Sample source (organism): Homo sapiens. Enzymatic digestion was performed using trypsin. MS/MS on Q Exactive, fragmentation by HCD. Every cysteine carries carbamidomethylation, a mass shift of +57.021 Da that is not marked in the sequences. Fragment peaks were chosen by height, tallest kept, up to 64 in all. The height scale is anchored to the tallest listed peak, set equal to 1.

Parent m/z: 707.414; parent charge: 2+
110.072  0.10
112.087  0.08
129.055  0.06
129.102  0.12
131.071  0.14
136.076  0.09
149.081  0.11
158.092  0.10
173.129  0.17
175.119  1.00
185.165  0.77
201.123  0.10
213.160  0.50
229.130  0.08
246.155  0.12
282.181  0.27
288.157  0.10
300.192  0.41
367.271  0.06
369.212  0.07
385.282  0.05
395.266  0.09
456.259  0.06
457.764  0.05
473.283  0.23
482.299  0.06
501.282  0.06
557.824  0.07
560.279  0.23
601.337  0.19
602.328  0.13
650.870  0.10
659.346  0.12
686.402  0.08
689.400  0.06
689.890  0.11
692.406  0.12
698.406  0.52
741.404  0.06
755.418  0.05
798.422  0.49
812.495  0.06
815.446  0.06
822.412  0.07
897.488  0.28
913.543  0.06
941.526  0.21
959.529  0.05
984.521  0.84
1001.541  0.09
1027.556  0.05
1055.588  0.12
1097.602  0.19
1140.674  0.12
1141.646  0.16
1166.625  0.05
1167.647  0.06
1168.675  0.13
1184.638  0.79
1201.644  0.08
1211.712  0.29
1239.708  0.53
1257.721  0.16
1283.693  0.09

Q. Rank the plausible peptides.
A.
1) LVSISVGRENIAR | 0.99

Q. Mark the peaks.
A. 175.119 y1, 984.521 y9-NH3, 1184.638 y11-NH3, 185.165 a2, 1239.708 b12, 698.406 parent-H2O++, 213.160 b2, 798.422 y7-NH3, 300.192 b3, 1211.712 a12, 897.488 y8-NH3, 282.181 b3-H2O, 473.283 y4, 941.526 b9, 601.337 y11++, 1097.602 y10-NH3, 173.129 internal-SI-CO, 602.328 y5, 1168.675 b11, 1055.588 b10, 246.155 y2, 1140.674 a11, 650.870 y12++, 288.157 internal-SIS, 201.123 internal-SI, 158.092 y1-NH3, 395.266 b4-H2O, 1283.693 y12-NH3, 1001.541 y9, 229.130 y2-NH3, 1201.644 y11, 112.087 imm(R-NH3), 557.824 y10++, 812.495 b8, 741.404 y6-NH3, 501.282 y9++, 456.259 y4-NH3, 815.446 y7, 482.299 b5-H2O, 913.543 a9, 457.764 y8++

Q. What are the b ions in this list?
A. b2, b3, b8, b9, b10, b11 and b12.